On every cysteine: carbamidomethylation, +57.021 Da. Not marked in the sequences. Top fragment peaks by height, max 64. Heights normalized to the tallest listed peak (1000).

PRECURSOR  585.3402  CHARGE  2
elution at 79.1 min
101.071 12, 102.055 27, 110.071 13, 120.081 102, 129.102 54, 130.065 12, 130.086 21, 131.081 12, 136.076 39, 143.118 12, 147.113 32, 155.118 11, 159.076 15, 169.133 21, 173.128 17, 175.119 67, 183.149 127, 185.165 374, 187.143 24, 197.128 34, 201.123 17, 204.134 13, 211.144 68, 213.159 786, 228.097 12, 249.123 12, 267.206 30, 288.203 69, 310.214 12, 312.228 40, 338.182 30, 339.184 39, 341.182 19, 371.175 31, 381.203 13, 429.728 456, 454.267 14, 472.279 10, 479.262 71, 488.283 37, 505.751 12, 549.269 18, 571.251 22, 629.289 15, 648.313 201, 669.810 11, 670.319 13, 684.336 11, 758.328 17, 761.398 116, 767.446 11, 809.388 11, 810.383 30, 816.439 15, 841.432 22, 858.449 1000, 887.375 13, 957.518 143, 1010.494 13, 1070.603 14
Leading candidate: VLVPLCAELR
Est. probability: 99%
Runners-up: n/a
Modified residues: only the fixed ones | Explained intensity: 83% | Backbone bonds with an ion: 8 of 9 | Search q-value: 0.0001 | Protein match: Protein kinase domain-containing protein (AXG93_2899s1150, A0A176VE64) | Residues: 389-398 | Species: Marchantia polymorpha | Precursor neutral mass: 1168.666 Da
Explained peaks:
101.071 12 (none), 102.055 27 (immonium E), 110.071 13 (none), 120.081 102 (none), 129.102 54 (none), 130.065 12 (none), 130.086 21 (none), 131.081 12 (none), 136.076 39 (none), 143.118 12 (none), 147.113 32 (none), 155.118 11 (none), 159.076 15 (none), 169.133 21 (internal VP-CO), 173.128 17 (none), 175.119 67 (y1), 183.149 127 (internal PL-CO), 185.165 374 (a2), 187.143 24 (none), 197.128 34 (internal VP), 201.123 17 (none), 204.134 13 (none), 211.144 68 (internal PL), 213.159 786 (b2), 228.097 12 (none), 249.123 12 (none), 267.206 30 (none), 288.203 69 (y2), 310.214 12 (internal LVP), 312.228 40 (b3), 338.182 30 (none), 339.184 39 (none), 341.182 19 (none), 371.175 31 (internal PLC), 381.203 13 (y6(2+)), 429.728 456 (y7(2+)), 454.267 14 (none), 472.279 10 (none), 479.262 71 (y8(2+)), 488.283 37 (y4), 505.751 12 (none), 549.269 18 (none), 571.251 22 (internal PLCAE), 629.289 15 (none), 648.313 201 (y5), 669.810 11 (none), 670.319 13 (none), 684.336 11 (internal PLCAEL), 758.328 17 (none), 761.398 116 (y6), 767.446 11 (none), 809.388 11 (none), 810.383 30 (none), 816.439 15 (none), 841.432 22 (none), 858.449 1000 (y7), 887.375 13 (none), 957.518 143 (y8), 1010.494 13 (none), 1070.603 14 (y9)

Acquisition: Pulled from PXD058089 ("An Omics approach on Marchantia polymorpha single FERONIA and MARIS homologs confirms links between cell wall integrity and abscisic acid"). Species of origin: Marchantia polymorpha. Sample details: run type: fraction series; material: thallus with rhizoids; pooled conditions: Tak-1, Tak-2, Mpfer-1, Mpmri-1; extract: strong cation exchange fractionation; fraction: SCX fraction 8. The enzyme used for digestion was trypsin. The instrument was Q Exactive Plus, and the fragmentation method was HCD.